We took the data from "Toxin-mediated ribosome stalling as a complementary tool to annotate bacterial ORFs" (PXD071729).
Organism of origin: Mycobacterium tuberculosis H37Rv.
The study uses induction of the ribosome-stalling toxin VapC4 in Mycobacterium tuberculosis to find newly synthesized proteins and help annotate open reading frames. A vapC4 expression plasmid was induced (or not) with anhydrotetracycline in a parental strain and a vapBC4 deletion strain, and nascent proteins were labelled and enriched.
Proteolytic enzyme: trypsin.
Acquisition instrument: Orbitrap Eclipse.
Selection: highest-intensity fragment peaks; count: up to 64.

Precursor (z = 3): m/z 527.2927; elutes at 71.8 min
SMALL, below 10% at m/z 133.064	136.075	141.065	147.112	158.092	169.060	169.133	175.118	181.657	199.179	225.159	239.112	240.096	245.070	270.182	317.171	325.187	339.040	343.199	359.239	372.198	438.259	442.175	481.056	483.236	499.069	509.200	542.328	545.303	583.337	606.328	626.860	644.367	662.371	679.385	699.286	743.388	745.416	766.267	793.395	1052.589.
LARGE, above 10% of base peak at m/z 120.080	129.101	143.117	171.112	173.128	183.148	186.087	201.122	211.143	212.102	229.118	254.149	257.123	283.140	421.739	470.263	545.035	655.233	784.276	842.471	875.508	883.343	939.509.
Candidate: ANAASLLPVHAM[Oxidation]QIK 0.99
Mass error: +0.7 ppm
Matched intensity: 40%
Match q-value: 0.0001
Taxon: Mycobacterium tuberculosis
Observed mass: 1578.856 Da
Residues the ladder does not order: A1-N2, A11-I14
Annotation:
470.263	y8(2+)
842.471	y7
939.509	y8
875.508	y8-CH4SO
186.087	b2
257.123	b3
129.101	y1-H2O
421.739	y7(2+)
372.198	y6(2+)
743.388	y6
169.060	b2-NH3
626.860	y11(2+)
438.259	y8-CH4SO(2+)
158.092	a2
662.371	y12(2+)
239.112	b3-H2O
679.385	y6-CH4SO
1052.589	y9
606.328	y5
147.112	y1
240.096	b3-NH3
583.337	y10(2+)
542.328	y5-CH4SO
343.199	internal-AASL